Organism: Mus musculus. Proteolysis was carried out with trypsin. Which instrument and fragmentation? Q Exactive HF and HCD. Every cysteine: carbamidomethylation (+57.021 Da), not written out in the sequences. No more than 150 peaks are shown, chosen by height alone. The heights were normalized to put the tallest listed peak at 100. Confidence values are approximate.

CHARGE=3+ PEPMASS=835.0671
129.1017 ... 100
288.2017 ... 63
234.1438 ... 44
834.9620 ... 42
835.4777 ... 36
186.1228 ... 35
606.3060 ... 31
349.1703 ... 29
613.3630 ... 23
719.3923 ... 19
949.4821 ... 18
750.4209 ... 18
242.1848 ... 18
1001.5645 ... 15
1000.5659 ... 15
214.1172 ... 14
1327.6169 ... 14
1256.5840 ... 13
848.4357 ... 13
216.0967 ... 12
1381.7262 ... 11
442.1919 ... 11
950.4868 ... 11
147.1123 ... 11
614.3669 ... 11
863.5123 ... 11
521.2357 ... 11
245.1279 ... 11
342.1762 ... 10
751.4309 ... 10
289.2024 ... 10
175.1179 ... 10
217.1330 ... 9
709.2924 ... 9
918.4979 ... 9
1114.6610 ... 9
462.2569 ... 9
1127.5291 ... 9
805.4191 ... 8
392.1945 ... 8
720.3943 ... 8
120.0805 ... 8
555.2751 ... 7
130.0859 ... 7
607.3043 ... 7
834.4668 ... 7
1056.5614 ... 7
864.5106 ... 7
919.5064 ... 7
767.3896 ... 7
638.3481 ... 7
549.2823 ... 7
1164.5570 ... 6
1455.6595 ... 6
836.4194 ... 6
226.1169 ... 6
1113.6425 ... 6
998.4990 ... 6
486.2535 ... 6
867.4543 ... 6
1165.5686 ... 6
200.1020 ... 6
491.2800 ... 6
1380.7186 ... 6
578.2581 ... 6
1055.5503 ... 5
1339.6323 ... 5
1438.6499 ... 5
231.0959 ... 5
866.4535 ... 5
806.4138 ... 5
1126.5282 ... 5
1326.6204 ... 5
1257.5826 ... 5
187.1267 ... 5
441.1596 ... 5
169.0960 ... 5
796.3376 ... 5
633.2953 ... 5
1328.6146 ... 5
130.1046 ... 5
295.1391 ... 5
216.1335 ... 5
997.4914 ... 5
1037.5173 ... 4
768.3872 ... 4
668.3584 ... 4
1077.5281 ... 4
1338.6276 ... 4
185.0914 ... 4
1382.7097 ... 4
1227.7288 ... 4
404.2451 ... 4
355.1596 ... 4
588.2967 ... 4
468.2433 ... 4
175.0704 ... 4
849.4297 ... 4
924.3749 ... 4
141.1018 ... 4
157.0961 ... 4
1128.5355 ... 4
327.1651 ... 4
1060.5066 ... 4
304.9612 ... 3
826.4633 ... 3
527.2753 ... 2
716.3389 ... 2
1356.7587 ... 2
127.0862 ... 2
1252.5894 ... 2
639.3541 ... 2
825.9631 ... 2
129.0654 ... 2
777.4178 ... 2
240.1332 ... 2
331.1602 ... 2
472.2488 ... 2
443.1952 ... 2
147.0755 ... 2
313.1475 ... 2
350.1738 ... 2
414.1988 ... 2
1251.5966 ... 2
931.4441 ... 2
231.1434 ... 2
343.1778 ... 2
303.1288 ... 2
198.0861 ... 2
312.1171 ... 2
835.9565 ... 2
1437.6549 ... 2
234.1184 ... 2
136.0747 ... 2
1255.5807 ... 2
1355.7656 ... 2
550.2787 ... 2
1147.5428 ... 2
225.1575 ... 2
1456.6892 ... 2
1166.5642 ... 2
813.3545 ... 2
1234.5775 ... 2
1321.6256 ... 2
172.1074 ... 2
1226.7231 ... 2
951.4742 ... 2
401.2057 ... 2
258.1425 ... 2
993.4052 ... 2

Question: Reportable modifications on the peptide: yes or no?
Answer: Modified: yes (deamidation on N21).

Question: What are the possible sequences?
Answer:
1) LKPFFEGMSQSSSQTEIGSLN(deam)SK, high

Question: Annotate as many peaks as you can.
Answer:
mz,ion
120.08,immonium F
129.10,y1-H2O
130.09,y1-NH3
130.10,y1-H2O isotope
147.11,y1
216.13,y2-H2O
225.16,b2-NH3
234.14,y2
240.13,IGS-H2O internal
242.18,b2
258.14,IGS internal
295.14,y6-NH3++
303.13,SQS internal
331.16,y3-H2O
349.17,y3
350.17,y3 isotope
392.19,PFF internal
462.26,y4
521.24,PFFE internal
549.28,y5
578.26,PFFEG internal
588.30,y6-H2O
606.31,y6
607.30,y6 isotope
719.39,y7
720.39,y7 isotope
848.44,y8
949.48,y9
950.49,y9 isotope
1037.52,b9
1060.51,y10-NH3
1077.53,y10
1126.53,b21-H2O++
1147.54,b10-H2O
1164.56,y11
1165.57,y11 isotope
1166.56,y11 2nd isotope
1234.58,b11-H2O
1251.60,y12
1252.59,b11
1321.63,b12-H2O
1338.63,y13
1339.63,b12

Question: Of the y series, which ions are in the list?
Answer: y1, y2, y3, y4, y5, y6, y7, y8, y9, y10, y11, y12 and y13.

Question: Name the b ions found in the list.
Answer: b2, b9, b11 and b12.

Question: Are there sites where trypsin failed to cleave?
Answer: No missed sites.

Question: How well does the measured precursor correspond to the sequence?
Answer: The error is -6.1 ppm, given a calculated m/z of 835.0722.